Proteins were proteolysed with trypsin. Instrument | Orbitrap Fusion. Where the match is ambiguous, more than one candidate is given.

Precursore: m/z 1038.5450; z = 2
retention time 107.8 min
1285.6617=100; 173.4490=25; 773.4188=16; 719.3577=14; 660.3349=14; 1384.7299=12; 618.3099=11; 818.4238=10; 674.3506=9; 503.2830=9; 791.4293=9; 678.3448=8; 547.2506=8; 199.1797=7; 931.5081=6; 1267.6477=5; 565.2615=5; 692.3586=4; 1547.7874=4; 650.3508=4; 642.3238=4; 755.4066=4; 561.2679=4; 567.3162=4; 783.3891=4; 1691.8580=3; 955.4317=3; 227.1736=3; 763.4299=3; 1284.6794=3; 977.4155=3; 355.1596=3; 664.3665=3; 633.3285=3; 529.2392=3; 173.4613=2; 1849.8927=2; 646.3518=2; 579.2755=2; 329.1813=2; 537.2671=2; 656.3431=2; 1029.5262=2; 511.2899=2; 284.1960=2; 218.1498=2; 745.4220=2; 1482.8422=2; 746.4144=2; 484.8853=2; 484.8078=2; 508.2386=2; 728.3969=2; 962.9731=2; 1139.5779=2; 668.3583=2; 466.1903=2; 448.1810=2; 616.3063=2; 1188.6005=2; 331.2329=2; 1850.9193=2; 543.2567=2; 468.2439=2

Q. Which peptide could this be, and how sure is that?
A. IIGTGSYVPEQIVTN(deam)GDLAK
Confidence: confident
Close rivals: none in contention

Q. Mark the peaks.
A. 199.1797 [a2], 218.1498 [y2], 227.1736 [b2], 284.1960 [b3], 329.1813 [internal IGTG], 331.2329 [y3], 355.1596 [internal PEQ], 468.2439 [internal PEQI], 503.2830 [y5], 511.2899 [b6-H2O], 567.3162 [internal PEQIV], 618.3099 [y6], 664.3665 [a7], 668.3583 [internal PEQIVT], 674.3506 [b7-H2O], 692.3586 [b7], 719.3577 [y7], 763.4299 [a8], 773.4188 [b8-H2O], 791.4293 [b8], 818.4238 [y8], 931.5081 [y9], 1029.5262 [precursor-H2O++], 1188.6005 [y11], 1267.6477 [y12-H2O], 1285.6617 [y12], 1384.7299 [y13], 1547.7874 [y14], 1691.8580 [y16], 1849.8927 [y18]